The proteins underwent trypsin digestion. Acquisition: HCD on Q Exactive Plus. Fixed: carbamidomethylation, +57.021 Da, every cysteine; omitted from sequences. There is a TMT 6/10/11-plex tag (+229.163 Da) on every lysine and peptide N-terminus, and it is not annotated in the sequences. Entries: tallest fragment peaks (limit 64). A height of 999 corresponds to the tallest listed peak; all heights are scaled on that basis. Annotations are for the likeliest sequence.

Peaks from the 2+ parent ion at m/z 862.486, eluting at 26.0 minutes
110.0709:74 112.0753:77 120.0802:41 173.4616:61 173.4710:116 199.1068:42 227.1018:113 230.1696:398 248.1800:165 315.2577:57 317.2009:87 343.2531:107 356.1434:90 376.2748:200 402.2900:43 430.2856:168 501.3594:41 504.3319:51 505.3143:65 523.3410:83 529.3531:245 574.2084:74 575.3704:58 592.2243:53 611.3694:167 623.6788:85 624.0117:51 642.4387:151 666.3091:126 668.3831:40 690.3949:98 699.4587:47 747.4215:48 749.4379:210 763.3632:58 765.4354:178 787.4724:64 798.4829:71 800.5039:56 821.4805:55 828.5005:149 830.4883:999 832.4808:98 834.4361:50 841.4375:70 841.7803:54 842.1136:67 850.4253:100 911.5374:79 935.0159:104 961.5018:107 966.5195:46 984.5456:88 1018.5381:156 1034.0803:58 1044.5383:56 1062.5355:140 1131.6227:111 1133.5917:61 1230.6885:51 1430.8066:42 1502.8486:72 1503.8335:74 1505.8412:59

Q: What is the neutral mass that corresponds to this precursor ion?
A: 1722.957 Da = 2 × (m/z − 1.00728).

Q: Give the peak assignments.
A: 376.2748 = y1, 523.3410 = y2, 749.4379 = y4, 317.2009 = b1, 430.2856 = b2, 529.3531 = b3, 642.4387 = b4, 699.4587 = b5, 828.5005 = b6, 1018.5381 = y7-64, 1131.6227 = y8-64, 1230.6885 = y9-64, 911.5374 = b7-64, 402.2900 = a2, 501.3594 = a3, 800.5039 = a6, 830.4883 = parent-64^2, 120.0802 = imm. F, 230.1696 = cleaved tag

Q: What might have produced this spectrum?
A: SLVLGEM(+15.99)PEFK
Certainty: 99%
Other contenders: nothing close

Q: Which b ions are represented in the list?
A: b1, b2, b3, b4, b5 and b6.

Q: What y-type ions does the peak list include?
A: y1, y2 and y4.

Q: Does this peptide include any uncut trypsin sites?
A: Zero missed sites.

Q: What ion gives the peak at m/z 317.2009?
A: It is b1 at m/z 317.2009: the first residue (S), charge 1+.